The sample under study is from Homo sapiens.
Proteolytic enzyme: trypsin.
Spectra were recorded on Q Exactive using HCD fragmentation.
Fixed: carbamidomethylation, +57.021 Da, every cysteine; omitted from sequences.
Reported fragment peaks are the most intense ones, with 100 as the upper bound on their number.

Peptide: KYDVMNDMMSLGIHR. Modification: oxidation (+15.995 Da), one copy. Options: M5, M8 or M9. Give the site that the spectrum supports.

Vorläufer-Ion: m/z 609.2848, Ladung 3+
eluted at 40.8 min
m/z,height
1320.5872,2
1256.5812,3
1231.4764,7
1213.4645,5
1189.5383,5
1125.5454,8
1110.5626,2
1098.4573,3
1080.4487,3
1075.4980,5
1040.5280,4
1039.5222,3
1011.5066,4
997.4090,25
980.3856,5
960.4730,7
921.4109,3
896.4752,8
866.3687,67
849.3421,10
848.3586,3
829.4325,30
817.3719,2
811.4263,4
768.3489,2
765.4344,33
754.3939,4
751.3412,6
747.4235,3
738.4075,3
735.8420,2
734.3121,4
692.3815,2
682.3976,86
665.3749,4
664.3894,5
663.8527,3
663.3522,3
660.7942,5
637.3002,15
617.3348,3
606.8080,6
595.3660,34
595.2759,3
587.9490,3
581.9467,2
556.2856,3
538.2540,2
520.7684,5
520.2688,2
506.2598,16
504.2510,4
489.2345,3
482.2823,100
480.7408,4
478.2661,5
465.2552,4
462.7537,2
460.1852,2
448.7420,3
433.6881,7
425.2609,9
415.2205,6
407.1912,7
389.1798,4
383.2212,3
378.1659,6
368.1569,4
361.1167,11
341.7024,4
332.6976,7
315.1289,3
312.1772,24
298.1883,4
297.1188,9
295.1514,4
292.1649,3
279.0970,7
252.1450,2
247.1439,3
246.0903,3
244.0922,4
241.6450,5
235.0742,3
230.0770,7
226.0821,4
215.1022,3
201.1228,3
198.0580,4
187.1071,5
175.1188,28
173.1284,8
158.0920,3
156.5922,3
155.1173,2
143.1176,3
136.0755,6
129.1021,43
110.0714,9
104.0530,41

Judged by y7++ at 415.2205, y7 at 829.4325 and b8 at 997.4090, the fit is to M9 and not to M8. What is seen for y7 at 829.4325, b7 at 866.3687 and b8 at 997.4090 fits M9 and does not fit M5. Site: M9. Peptide: KYDVMNDMM[+15.9949]SLGIHR.

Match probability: 0.99
Annotated peaks: 175.1188 (y1); 312.1772 (y2); 156.5922 (y2++); 425.2609 (y3); 482.2823 (y4); 241.6450 (y4++); 595.3660 (y5); 298.1883 (y5++); 682.3976 (y6); 341.7024 (y6++); 829.4325 (y7); 415.2205 (y7++); 960.4730 (y8); 480.7408 (y8++); 1075.4980 (y9); 538.2540 (y9++); 1189.5383 (y10); 595.2759 (y10++); 1320.5872 (y11); 660.7942 (y11++); 292.1649 (b2); 407.1912 (b3); 506.2598 (b4); 637.3002 (b5); 751.3412 (b6); 866.3687 (b7); 433.6881 (b7++); 997.4090 (b8); 1231.4764 (b10); 158.0920 (y1-NH3); 295.1514 (y2-NH3); 465.2552 (y4-NH3); 664.3894 (y6-H2O); 665.3749 (y6-NH3); 332.6976 (y6-H2O++); 765.4344 (y7-CH4SO); 811.4263 (y7-H2O); 383.2212 (y7-CH4SO++); 896.4752 (y8-CH4SO); 448.7420 (y8-CH4SO++); 1011.5066 (y9-CH4SO); 1125.5454 (y10-CH4SO); 1256.5812 (y11-CH4SO); 389.1798 (b3-H2O); 489.2345 (b4-NH3); 734.3121 (b6-NH3); 848.3586 (b7-H2O); 849.3421 (b7-NH3); 980.3856 (b8-NH3); 1080.4487 (b9-CH4SO); 1213.4645 (b10-H2O); 478.2661 (a4); 587.9490 (precursor-CH4SO+++); 173.1284 (int(SL-CO)); 187.1071 (int(DV-CO)); 201.1228 (int(SL)); 215.1022 (int(DV)); 230.0770 (int(ND)); 235.0742 (int(M[+15.9949]S)); 246.0903 (int(MN)); 279.0970 (int(YD)); 361.1167 (int(MND)); 378.1659 (int(YDV)); 460.1852 (int(DVMN)); 104.0530 (imm. M); 110.0714 (imm. H); 136.0755 (imm. Y)